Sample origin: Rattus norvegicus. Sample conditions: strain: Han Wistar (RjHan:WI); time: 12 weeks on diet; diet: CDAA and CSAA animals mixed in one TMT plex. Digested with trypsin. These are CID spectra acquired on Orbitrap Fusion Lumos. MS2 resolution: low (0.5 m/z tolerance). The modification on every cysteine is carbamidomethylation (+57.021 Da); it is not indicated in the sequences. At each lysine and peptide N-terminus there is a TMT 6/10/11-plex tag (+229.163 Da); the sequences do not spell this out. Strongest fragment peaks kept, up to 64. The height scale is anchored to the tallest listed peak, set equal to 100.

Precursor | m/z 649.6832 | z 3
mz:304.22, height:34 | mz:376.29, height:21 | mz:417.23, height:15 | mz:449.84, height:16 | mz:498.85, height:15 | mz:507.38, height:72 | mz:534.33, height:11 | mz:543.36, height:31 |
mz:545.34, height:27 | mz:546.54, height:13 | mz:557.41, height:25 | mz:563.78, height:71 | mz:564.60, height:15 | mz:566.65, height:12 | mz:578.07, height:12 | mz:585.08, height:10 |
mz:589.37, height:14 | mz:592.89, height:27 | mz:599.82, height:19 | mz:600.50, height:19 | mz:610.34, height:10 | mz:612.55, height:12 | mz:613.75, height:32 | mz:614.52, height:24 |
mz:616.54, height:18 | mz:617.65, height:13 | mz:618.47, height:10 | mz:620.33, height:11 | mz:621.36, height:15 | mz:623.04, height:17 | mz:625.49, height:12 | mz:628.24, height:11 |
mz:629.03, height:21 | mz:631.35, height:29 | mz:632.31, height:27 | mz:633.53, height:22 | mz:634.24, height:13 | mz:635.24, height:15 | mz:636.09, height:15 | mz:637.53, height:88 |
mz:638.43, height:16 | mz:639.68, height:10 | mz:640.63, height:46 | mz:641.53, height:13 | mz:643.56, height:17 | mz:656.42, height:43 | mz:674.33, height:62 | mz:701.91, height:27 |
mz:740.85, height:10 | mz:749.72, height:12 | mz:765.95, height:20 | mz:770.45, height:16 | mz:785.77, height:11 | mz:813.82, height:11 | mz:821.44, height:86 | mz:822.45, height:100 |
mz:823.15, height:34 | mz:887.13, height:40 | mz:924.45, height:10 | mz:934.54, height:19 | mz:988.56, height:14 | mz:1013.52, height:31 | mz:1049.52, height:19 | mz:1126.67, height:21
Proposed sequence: AEIINQDLFEQLER
Conf.: firm
Mods: only the fixed ones
Elemental formula: C83[13C]4H140N21[15N]O28
Precursor mass error: -1.8 ppm
Bond coverage: 11 of 13
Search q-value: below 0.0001
Source protein: Epiplakin 1 (Eppk1, A0A8I6AHY5)
Position in protein: 583-596
Species: Rattus norvegicus
Order not fixed by the main ion series: A1-I3
Peak annotations: y2 = 304.22, y3 = 417.23, b7(2+) = 507.38, b3 = 543.36, y4 = 545.34, b8(2+) = 563.78, y9(2+) = 589.37, b9(2+) = 637.53, b4 = 656.42, y5 = 674.33, b10(2+) = 701.91, b11(2+) = 765.95, b5 = 770.45, y6 = 821.44, b12(2+) = 822.45, b13(2+) = 887.13, y7 = 934.54, b7 = 1013.52, y8 = 1049.52, b8 = 1126.67